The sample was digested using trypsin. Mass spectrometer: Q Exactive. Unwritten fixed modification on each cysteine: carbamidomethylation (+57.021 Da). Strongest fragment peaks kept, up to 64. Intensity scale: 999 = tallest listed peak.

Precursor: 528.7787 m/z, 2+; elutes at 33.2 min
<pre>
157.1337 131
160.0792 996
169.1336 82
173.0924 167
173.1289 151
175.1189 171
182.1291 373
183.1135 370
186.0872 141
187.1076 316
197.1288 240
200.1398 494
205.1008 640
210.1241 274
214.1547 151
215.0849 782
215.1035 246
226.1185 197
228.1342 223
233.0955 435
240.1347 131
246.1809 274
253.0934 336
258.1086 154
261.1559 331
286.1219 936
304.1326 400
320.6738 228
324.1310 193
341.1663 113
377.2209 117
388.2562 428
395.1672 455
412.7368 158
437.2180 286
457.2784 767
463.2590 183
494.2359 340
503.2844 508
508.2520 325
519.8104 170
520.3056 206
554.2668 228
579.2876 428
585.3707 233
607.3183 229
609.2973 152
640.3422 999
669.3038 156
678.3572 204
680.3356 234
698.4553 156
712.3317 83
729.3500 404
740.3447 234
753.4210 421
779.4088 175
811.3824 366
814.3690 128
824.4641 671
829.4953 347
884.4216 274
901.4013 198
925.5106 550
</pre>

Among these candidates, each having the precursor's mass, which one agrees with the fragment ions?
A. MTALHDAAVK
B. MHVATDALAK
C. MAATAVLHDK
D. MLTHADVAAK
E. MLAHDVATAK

A, MTALHDAAVK. Matched b and y fragment ions: 17 for A, 2 for B, 2 for C, 6 for D and 2 for E.

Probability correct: 0.99
Explained peaks: 173.0924 = internal-TA, 205.1008 = a(2), 215.0849 = b(2)-H2O, 233.0955 = b(2), 246.1809 = y(2), 253.0934 = internal-HD, 258.1086 = internal-DAA, 286.1219 = b(3)-H2O, 304.1326 = b(3), 320.6738 = y(6)^2, 324.1310 = internal-HDA, 377.2209 = y(7)^2, 388.2562 = y(4), 395.1672 = internal-HDAA, 412.7368 = y(8)^2, 437.2180 = internal-ALHD, 463.2590 = y(9)^2, 503.2844 = y(5), 554.2668 = b(5), 640.3422 = y(6), 669.3038 = b(6), 740.3447 = b(7), 753.4210 = y(7), 811.3824 = b(8), 824.4641 = y(8), 925.5106 = y(9)